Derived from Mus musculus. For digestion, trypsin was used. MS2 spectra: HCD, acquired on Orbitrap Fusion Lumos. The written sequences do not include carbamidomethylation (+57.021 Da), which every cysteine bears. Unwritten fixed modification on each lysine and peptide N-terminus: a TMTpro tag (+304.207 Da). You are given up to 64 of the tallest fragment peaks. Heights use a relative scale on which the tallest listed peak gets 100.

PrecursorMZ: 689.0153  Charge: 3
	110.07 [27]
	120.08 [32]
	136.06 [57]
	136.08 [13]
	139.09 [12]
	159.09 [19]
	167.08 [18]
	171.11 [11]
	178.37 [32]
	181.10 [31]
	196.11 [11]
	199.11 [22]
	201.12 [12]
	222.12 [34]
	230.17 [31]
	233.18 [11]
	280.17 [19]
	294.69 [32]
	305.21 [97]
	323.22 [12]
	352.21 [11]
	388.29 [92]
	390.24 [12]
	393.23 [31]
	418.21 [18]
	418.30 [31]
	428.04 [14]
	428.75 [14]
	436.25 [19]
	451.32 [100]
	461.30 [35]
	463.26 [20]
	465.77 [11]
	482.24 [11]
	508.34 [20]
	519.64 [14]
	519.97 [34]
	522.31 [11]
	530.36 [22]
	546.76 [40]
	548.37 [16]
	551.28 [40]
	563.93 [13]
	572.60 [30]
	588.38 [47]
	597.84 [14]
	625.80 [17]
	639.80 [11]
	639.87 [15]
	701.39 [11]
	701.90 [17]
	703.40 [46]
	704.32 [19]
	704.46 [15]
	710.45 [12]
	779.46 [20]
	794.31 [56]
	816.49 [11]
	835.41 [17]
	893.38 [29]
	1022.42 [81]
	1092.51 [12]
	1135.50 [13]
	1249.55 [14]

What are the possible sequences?
MDY(+79.97)VEINIDHK (99%)

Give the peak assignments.
mz,ion
110.07,immonium H
136.08,immonium Y
294.69,y2^2
305.21,tag ion
352.21,y3^2
436.25,b1
451.32,y1
465.77,y5^2
522.31,y6^2
551.28,b2
588.38,y2
703.40,y3
794.31,b3
816.49,y4
893.38,b4
1022.42,b5
1135.50,b6
1249.55,b7

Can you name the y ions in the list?
y1, y2, y3, y4, y5 and y6.